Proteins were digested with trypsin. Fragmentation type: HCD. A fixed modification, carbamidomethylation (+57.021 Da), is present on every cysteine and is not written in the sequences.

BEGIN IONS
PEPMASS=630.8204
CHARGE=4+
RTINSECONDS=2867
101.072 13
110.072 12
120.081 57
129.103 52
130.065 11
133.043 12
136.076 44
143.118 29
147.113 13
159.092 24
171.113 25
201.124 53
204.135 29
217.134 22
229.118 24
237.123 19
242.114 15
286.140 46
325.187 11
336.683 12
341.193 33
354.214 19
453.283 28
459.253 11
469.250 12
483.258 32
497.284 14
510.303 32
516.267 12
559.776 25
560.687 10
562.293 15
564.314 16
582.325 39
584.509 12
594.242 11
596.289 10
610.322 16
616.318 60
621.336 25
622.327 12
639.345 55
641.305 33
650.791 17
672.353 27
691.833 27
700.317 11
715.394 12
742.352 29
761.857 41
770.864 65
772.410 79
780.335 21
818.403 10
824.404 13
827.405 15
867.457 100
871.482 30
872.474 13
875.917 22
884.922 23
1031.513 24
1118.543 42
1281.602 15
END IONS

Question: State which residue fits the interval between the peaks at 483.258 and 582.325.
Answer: The gap comes to 99.067. The residue that fits is valine (V), residue mass 99.068.

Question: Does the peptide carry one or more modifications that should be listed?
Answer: Modified: yes (acetylation on the N-terminus).

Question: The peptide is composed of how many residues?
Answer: 24 residues.

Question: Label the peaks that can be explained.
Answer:
- y1, 147.113
- y2, 204.135
- y3, 341.193
- y4, 469.250
- y5, 616.318
- y6, 715.394
- y7, 772.410
- y8, 871.482
- y9, 1031.513
- y10, 1118.543
- y10++, 559.776
- y11, 1281.602
- y11++, 641.305
- y12++, 691.833
- y13++, 742.352
- y14++, 770.864
- y15++, 827.405
- y16++, 884.922
- b5, 483.258
- b6, 582.325
- b7, 639.345
- b9, 867.457
- y1-H2O, 129.103
- y14-H2O++, 761.857
- y15-H2O++, 818.403
- y16-H2O++, 875.917
- b6-H2O, 564.314
- b7-H2O, 621.336
- b7-NH3, 622.327
- int. AV-CO, 143.118
- int. AV, 171.113
- int. ID-CO, 201.124
- int. ID, 229.118
- int. GID, 286.140
- int. GPAV, 325.187
- int. KGPA, 354.214
- imm(Q), 101.072
- imm(H), 110.072
- imm(F), 120.081
- imm(C(cam)), 133.043
- imm(Y), 136.076

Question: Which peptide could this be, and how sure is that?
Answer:
  [Acetyl]-SKGPAVGIDLGTTYSCVGVFQHGK | 99%

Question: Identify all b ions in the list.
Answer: b5, b6, b7 and b9.

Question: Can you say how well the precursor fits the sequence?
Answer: Theoretical m/z = 630.8192, thus error = +1.8 ppm.

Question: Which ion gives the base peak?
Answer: The ion b9 gives the peak at m/z 867.457; it corresponds to the first 9 residues (SKGPAVGID), charge 1+.

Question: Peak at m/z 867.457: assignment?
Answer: The m/z 867.457 peak is b9, meaning the first 9 residues (SKGPAVGID), charge 1+.